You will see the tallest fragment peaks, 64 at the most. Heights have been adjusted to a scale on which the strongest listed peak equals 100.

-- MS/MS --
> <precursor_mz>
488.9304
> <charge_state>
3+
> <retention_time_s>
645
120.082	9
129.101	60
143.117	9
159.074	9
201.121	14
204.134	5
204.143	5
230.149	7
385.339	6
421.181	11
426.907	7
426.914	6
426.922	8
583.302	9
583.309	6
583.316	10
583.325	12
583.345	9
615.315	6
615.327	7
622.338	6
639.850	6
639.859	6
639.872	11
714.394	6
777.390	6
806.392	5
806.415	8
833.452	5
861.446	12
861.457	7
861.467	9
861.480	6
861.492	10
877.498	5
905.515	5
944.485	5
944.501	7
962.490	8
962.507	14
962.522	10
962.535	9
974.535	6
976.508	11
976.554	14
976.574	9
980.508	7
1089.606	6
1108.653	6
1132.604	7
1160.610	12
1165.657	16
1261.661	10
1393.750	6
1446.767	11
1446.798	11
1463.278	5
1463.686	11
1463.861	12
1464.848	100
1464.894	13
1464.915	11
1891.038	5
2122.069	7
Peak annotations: 204.13 -> y2 +KG, 980.51 -> y9, 1108.65 -> y10 +K, 1165.66 -> y11 +G, 583.32 -> y11²⁺, 639.86 -> y12²⁺ +L, 426.91 -> y12³⁺, 1393.75 -> y13 +D, 1160.61 -> b11, 1261.66 -> b12 +T, 962.51 -> y9-H2O, 622.34 -> b12-H2O²⁺, 159.07 -> a2, 1132.60 -> a11, 120.08 -> immonium F
ID: ADLGKSARDVFTKG (0.99)
Modified residues: none; Molecular formula: C63H105N19O21; Bond coverage: 7 of 13; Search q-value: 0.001; Protein: Non-selective voltage-gated ion channel VDAC1 (VDAC1, P21796); Location: 8-21; Order not shown by the fragments: S6-F11, K13-G14

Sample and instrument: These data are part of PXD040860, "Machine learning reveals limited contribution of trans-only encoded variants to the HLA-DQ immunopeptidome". The sample was sourced from Homo sapiens. Recorded for this sample: run type: fraction series; strain: IHW09060; material: HLA-homozygous B lymphoblastoid cells; medium: RPMI with 15% fetal bovine serum and sodium pyruvate; extract: HLA-DQ-bound peptides (SPVL3 antibody affinity eluate); fraction: RP-HPLC fraction 18. Enzyme field: none; sample not digested. Note that the instrument was TripleTOF 5600.